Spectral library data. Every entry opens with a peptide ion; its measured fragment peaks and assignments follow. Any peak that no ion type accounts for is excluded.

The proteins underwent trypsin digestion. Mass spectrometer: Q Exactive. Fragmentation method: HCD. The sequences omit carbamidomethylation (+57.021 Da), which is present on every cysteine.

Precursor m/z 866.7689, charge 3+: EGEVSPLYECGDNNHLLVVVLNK
183.15 450 int PL-28
185.09 211 int SP
187.07 460 b_2
187.11 205 int VS
199.14 113 int VV
201.12 138 int EV-28
211.14 470 int PL
213.16 143 int LV
228.13 180 int LN
229.12 196 int EV
244.13 231 y_2-17
261.16 805 y_2
280.17 115 int SPL-18
286.14 195 int GEV
293.11 136 int YE
298.10 933 b_3-18
298.18 276 int SPL
316.11 999 b_3
374.21 213 int PLY
374.24 699 y_3
397.17 148 b_4-18
473.31 647 y_4
484.20 337 b_5-18
503.25 188 int PLYE
572.38 406 y_5
671.44 261 y_6
784.53 238 y_7
797.92 238 y_14^2+
862.44 147 y_15^2+
943.97 318 y_16^2+
1000.52 135 y_17^2+
1049.04 347 y_18^2+
1049.54 542 y_18^2+ 13C
1092.56 192 y_19^2+
1594.84 121 y_14
1723.86 140 y_15
P(correct): 0.99

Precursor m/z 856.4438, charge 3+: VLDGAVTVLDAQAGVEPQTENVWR
183.11 141 int VT-18
185.16 297 a_2
200.10 64 int AQ
201.12 269 int VT
213.16 184 b_2
226.12 234 int PQ
228.13 250 int GAV
229.12 210 int LD
244.09 195 int EN
286.14 102 int LDG
310.18 63 b_3-18
328.19 62 b_3
329.18 108 int GAVT
343.16 277 int ENV
357.18 63 int LDGA
361.20 204 y_2
428.25 109 a_5
444.21 57 int TENV
456.25 157 b_5
515.26 351 y_8^2+
555.32 121 b_6
574.31 153 y_4
638.35 131 b_7-18
656.36 113 b_7
737.42 60 b_8-18
804.40 262 y_6
932.46 58 y_7
1029.51 999 y_8
1158.55 359 y_9
1314.64 161 y_11
1385.68 118 y_12
P(correct): 0.99